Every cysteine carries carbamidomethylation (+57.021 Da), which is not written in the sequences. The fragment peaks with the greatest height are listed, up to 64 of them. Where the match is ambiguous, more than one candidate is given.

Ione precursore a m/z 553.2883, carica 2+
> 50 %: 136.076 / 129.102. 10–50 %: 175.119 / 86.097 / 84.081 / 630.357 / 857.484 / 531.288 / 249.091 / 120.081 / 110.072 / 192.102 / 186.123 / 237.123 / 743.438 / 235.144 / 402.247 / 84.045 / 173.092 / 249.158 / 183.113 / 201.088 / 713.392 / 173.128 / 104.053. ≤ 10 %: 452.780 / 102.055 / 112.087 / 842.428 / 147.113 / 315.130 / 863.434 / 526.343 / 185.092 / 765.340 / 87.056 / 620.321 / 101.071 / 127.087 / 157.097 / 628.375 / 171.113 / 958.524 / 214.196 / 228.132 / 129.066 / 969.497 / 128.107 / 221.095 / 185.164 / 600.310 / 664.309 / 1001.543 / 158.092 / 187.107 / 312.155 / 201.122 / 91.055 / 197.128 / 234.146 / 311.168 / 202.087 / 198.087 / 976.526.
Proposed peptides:
1. M[Oxidation]TNIVEGGLR, 99%
Formula: C45H80N14O16S; Error: +2.1 ppm; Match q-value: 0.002; Neutral mass: 1104.562 Da; Order not shown by the fragments: G7-L9
Peak annotations:
* 175.119 = y(1)+
* 86.097 = L/I immonium
* 630.357 = y(6)+
* 857.484 = y(8)+
* 531.288 = y(5)+
* 249.091 = b(2)+
* 743.438 = y(7)+
* 402.247 = y(4)+
* 84.045 = E-H2O immonium
* 104.053 = M immonium
* 102.055 = E immonium
* 112.087 = R-NH3 immonium
* 185.092 = b(2)-CH4SO+
* 87.056 = N immonium
* 958.524 = y(9)+
* 228.132 = GGL internal
* 221.095 = a(2)+
* 158.092 = y(1)-NH3+

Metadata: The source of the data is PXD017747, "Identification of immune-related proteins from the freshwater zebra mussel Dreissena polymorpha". The sample derives from Dreissena polymorpha. The sample was digested using trypsin. For these measurements the instrument was Q Exactive HF.